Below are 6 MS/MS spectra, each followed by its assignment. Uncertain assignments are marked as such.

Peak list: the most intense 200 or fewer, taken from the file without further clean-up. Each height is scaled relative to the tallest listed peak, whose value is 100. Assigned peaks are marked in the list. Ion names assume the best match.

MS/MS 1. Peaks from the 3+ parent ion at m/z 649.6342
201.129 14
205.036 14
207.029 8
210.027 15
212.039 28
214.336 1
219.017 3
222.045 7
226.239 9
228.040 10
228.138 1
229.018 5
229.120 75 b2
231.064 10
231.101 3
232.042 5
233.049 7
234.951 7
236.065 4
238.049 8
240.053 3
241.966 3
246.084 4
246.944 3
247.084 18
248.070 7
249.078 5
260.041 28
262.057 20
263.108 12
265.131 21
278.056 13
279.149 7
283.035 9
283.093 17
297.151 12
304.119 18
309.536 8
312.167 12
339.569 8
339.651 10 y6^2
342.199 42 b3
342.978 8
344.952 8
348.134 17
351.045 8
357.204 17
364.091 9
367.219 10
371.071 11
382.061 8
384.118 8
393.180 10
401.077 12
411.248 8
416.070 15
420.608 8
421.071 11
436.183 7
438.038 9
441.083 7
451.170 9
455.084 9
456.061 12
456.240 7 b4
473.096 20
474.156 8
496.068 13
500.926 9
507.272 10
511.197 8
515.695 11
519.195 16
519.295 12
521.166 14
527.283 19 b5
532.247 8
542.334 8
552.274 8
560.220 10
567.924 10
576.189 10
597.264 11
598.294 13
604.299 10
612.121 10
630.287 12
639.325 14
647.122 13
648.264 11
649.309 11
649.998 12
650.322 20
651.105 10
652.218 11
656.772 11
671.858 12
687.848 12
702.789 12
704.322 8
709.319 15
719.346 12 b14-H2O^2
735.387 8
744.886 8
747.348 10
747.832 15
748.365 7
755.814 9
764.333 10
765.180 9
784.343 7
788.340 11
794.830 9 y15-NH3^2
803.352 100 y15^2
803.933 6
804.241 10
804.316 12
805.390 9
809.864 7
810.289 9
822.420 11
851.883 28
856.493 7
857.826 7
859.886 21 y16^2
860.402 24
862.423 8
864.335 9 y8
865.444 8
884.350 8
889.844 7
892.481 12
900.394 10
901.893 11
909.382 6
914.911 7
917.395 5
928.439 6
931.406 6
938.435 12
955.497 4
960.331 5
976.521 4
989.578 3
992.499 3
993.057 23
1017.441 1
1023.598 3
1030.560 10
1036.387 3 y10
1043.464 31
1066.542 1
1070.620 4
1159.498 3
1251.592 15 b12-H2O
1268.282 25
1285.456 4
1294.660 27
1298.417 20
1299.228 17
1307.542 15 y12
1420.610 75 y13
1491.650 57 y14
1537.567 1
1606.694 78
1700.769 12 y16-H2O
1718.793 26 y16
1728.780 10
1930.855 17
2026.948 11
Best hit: DLLNALDRGDGEEGNC(cam)AK (good, 90%)
Modifications: carbamidomethylation on C16
Neutral mass: 1945.881 Da
Stretches of unproven order: D1-L2, D7-R8, G9-D10, G11-E12, E13-K18

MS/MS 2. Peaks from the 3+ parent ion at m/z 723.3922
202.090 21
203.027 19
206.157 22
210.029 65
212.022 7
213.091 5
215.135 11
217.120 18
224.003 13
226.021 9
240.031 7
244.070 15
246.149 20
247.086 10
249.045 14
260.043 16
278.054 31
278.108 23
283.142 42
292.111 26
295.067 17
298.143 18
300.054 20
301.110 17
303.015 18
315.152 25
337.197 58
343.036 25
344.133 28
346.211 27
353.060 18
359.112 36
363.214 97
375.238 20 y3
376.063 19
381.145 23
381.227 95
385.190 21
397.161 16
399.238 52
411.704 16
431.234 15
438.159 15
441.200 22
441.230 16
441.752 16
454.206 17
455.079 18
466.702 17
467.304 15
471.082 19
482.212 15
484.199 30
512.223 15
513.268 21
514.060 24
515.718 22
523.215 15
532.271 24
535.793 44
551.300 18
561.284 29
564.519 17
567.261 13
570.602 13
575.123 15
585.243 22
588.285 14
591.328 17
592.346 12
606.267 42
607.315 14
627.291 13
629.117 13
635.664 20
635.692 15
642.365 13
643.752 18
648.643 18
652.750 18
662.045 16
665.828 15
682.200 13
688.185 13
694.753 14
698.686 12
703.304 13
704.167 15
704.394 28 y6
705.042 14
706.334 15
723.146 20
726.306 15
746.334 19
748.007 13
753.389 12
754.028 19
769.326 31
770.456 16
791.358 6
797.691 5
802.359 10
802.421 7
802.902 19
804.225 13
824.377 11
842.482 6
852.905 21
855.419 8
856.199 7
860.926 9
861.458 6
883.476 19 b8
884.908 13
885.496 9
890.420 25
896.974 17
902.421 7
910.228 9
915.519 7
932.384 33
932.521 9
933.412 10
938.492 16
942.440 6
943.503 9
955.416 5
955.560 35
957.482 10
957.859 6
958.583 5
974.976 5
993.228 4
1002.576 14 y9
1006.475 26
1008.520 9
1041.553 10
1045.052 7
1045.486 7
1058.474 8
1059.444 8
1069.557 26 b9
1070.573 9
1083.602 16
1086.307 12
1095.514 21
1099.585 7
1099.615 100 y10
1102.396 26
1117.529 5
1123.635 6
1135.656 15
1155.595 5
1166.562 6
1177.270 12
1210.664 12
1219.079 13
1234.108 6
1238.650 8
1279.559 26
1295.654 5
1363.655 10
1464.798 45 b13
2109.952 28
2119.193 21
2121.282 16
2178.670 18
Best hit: TRIWGAPTWPANLVETISR (tentative, 60%)
Neutral mass: 2167.155 Da

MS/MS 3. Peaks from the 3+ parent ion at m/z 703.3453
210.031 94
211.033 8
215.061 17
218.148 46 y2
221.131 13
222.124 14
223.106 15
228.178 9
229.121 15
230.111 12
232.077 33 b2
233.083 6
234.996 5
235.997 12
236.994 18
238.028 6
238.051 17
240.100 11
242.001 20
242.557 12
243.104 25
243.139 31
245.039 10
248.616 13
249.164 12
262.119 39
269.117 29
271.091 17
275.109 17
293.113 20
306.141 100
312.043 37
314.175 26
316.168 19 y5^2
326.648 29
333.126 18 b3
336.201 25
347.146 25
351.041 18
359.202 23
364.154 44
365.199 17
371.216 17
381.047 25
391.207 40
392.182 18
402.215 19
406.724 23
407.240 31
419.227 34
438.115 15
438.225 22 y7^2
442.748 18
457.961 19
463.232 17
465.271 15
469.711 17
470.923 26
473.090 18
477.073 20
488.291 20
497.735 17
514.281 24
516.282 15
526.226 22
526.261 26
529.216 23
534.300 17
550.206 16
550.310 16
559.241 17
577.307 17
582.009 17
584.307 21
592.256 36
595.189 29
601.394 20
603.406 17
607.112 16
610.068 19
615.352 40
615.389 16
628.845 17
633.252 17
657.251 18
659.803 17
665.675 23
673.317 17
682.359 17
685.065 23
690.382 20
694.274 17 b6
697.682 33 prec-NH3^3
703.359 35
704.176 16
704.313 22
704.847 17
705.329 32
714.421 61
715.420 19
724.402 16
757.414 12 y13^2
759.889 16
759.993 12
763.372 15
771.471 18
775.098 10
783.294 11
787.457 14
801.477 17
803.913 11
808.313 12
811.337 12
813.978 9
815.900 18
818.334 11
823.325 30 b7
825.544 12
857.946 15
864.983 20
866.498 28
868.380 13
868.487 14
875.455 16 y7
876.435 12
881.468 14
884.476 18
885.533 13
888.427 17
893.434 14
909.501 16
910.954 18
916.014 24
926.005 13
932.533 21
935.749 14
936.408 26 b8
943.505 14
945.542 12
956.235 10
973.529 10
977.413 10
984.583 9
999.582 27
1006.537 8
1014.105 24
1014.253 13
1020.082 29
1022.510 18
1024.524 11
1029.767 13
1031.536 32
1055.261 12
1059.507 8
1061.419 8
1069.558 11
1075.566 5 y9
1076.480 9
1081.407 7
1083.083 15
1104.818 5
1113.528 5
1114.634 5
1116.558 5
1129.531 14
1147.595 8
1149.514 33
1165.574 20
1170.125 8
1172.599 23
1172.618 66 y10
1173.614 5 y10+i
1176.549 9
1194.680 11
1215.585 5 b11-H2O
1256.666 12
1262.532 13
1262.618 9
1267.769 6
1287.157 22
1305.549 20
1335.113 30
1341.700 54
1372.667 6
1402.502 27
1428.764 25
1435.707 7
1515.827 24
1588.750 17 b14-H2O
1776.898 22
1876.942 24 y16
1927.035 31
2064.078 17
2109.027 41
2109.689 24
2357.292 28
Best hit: C(cam)ATDFVELPSILMEHFAK (good, 90%)
Modifications: carbamidomethylation on C1
Neutral mass: 2107.014 Da
Stretches of unproven order: C1-A2, D4-F5, S10-I11, L12-M13, E14-F16, A17-K18

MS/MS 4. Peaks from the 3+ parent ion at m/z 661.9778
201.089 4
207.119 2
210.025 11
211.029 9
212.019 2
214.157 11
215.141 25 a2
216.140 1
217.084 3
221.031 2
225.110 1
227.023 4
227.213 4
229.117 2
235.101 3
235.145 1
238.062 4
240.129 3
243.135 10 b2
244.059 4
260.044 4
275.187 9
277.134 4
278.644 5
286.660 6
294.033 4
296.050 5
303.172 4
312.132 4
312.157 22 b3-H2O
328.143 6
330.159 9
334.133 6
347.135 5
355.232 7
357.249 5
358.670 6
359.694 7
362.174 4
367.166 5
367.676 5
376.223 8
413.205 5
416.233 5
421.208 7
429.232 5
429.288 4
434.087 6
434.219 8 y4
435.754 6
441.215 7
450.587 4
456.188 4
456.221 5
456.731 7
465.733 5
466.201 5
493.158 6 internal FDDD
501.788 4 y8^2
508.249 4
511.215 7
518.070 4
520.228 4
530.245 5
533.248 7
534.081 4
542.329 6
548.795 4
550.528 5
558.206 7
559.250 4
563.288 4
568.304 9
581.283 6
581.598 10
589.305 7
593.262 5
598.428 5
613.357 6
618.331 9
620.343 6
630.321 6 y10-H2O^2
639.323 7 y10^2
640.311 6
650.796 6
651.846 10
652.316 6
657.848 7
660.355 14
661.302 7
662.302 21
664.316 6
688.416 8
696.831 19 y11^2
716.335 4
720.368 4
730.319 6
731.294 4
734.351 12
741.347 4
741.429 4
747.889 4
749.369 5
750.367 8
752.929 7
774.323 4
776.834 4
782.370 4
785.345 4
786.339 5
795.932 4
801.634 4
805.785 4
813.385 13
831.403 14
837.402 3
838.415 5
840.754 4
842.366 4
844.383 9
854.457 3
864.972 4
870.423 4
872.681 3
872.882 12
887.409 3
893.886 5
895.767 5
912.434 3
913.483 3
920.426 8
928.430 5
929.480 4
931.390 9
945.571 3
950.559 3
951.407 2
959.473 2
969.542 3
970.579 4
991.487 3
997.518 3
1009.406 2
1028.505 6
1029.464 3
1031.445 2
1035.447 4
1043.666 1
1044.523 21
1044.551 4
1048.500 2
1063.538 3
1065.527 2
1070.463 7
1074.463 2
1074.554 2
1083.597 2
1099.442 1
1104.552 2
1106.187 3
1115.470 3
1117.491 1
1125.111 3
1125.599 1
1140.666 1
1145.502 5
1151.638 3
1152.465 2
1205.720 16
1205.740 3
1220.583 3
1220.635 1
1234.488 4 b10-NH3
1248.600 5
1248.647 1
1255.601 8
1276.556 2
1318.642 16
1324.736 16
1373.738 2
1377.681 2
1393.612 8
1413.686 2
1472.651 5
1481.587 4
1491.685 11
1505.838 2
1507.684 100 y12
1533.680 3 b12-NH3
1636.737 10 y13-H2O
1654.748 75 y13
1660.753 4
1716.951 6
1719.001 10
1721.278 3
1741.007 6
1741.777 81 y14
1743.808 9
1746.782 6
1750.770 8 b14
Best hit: ELSFDDDC(cam)IRIWEASK (good, 90%)
Modifications: carbamidomethylation on C8
Neutral mass: 1982.912 Da
Stretches of unproven order: E1-L2, D7-C8, I9-W12, E13-A14, S15-K16

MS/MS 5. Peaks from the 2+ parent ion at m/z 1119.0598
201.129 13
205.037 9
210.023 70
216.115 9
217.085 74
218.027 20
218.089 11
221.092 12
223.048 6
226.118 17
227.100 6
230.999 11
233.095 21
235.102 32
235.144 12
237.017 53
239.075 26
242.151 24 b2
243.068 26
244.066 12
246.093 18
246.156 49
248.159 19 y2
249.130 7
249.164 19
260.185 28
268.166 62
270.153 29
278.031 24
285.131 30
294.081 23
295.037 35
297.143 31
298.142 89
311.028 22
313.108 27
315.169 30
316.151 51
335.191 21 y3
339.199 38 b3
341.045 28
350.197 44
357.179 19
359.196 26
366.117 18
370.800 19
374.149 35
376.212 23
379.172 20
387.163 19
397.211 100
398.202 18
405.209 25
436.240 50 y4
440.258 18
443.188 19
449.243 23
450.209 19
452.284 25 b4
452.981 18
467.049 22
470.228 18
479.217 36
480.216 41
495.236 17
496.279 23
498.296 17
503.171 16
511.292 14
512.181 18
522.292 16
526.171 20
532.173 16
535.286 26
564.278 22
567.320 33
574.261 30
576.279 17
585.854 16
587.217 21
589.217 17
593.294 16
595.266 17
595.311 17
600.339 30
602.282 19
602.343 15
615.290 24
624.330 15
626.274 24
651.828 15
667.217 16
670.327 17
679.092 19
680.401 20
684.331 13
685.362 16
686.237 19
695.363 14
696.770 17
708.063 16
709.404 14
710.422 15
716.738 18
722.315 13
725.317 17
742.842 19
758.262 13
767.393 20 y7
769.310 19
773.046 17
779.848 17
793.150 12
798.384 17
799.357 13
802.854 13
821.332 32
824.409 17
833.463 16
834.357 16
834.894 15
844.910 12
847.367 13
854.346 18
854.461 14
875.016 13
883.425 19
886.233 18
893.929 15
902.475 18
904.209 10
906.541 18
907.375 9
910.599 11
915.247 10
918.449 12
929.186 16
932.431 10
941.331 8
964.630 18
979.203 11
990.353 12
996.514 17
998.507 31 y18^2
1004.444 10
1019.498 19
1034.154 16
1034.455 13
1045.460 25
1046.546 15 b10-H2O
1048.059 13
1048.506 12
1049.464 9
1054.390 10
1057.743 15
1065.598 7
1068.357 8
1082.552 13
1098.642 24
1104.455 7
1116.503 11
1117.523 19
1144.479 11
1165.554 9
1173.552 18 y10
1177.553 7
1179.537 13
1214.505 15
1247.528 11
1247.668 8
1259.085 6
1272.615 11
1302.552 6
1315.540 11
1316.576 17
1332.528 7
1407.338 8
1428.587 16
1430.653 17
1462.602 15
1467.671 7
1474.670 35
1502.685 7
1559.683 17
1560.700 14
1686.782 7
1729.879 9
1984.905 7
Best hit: QLPLGEVAQQQYDSMITSTK (good, 85%)
Modifications: none
Neutral mass: 2236.105 Da
Stretches of unproven order: Q1-L2, G5-Q10, Q11-D13, S14-I16, T19-K20

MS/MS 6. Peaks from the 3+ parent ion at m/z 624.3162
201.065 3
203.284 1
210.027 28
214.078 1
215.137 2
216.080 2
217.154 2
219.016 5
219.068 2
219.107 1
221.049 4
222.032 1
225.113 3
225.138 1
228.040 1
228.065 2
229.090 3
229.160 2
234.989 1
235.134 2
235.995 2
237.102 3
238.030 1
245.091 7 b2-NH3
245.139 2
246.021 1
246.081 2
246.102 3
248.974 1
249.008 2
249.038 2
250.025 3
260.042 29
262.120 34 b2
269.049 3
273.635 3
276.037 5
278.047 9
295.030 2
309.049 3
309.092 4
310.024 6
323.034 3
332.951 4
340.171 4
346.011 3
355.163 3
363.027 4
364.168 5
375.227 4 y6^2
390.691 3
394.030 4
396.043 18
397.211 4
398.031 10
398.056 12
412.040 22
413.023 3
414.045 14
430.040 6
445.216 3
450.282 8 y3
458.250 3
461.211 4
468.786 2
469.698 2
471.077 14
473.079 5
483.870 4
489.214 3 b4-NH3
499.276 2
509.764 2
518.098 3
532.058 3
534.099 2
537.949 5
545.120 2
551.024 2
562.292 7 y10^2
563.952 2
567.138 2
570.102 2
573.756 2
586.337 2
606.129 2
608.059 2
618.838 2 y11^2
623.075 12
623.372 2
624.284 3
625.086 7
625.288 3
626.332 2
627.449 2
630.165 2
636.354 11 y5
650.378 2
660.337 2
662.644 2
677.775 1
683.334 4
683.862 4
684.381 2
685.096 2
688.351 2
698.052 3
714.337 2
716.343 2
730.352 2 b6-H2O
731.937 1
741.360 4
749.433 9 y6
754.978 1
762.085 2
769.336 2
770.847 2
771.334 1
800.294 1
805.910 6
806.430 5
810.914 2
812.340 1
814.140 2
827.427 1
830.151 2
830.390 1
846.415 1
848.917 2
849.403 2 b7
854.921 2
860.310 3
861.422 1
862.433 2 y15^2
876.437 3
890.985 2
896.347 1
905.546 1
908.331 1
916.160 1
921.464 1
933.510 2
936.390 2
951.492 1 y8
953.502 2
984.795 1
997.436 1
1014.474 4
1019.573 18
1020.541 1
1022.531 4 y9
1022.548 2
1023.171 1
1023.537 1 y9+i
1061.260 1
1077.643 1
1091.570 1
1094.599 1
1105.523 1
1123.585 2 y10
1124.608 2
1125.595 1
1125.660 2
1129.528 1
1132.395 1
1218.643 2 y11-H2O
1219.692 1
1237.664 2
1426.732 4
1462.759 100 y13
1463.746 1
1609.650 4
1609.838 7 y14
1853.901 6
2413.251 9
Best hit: FNFPELTASDLADRFK (firm, 99%)
Modifications: none
Neutral mass: 1869.927 Da
Stretches of unproven order: P4-E5, S9-D10, A12-D13, R14-K16

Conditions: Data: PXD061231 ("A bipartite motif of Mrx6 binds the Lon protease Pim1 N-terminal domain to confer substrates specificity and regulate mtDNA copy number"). Derived from Saccharomyces cerevisiae. Cleavage enzyme: trypsin. For these measurements the instrument was impact II. The peak lists were processed by MaxQuant, which moves fragments of known charge to their 1+ m/z.